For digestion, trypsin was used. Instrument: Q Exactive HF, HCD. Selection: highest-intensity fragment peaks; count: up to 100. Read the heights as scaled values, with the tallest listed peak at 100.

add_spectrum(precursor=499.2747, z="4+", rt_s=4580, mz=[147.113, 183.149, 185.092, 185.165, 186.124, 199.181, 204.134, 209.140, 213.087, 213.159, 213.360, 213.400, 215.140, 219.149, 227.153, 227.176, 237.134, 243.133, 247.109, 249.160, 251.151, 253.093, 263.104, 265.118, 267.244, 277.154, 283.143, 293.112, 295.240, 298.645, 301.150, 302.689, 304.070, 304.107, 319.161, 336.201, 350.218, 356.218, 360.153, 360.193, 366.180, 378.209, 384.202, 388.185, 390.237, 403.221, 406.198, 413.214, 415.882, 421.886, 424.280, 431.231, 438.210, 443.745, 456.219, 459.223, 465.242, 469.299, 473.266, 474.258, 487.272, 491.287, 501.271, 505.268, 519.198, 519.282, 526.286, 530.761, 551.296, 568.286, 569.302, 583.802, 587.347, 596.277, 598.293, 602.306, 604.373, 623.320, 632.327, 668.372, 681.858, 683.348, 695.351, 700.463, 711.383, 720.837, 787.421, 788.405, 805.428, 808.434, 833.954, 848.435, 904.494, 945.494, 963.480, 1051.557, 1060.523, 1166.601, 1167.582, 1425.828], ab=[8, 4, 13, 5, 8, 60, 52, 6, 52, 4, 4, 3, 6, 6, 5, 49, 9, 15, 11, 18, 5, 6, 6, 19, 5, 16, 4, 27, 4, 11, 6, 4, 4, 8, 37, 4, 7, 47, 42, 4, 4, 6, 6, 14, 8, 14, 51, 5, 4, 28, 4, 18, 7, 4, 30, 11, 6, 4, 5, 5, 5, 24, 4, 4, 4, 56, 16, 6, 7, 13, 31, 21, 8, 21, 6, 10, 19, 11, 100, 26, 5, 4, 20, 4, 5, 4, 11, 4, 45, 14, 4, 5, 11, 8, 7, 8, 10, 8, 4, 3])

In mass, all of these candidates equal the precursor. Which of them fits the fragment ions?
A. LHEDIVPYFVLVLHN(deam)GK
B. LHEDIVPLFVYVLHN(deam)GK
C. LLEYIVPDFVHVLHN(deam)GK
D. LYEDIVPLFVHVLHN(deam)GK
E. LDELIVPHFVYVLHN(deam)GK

Answer: C, LLEYIVPDFVHVLHN(deam)GK.

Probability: 99%
Assigned peaks: 632.327 is y11++, 199.181 is a2, 519.282 is b4, 204.134 is y2, 213.087 is internal PD, 406.198 is internal LEY, 227.176 is b2, 356.218 is b3, 805.428 is y7, 360.153 is internal PDF, 319.161 is y3, 569.302 is y5, 456.219 is y4, 421.886 is y11+++, 293.112 is internal EY, 668.372 is y6, 491.287 is a4, 583.802 is y10++, 695.351 is internal PDFVHV, 265.118 is internal EY-CO, 249.160 is internal YI-CO, 526.286 is y9++, 277.154 is internal YI, 243.133 is internal LE, 388.185 is internal LEY-H2O, 403.221 is y7++, 185.092 is internal PD-CO, 459.223 is internal VPDF, 904.494 is y8, 623.320 is y11-H2O++, 237.134 is internal VH, 147.113 is y1, 186.124 is y2-H2O, 1166.601 is y10, 1051.557 is y9, 438.210 is y4-H2O, 350.218 is internal HVL, 465.242 is internal VLHN(deam), 384.202 is internal FVH, 209.140 is internal VH-CO, 215.140 is internal LE-CO, 301.150 is y3-H2O, 263.104 is internal DF, 253.093 is internal HN(deam), 185.165 is internal IV-CO, 681.858 is y12++, 251.151 is internal LH, 501.271 is b4-H2O, 788.405 is y7-NH3, 366.180 is internal LHN(deam), 336.201 is internal VHV, 213.159 is internal IV, 505.268 is internal EYIV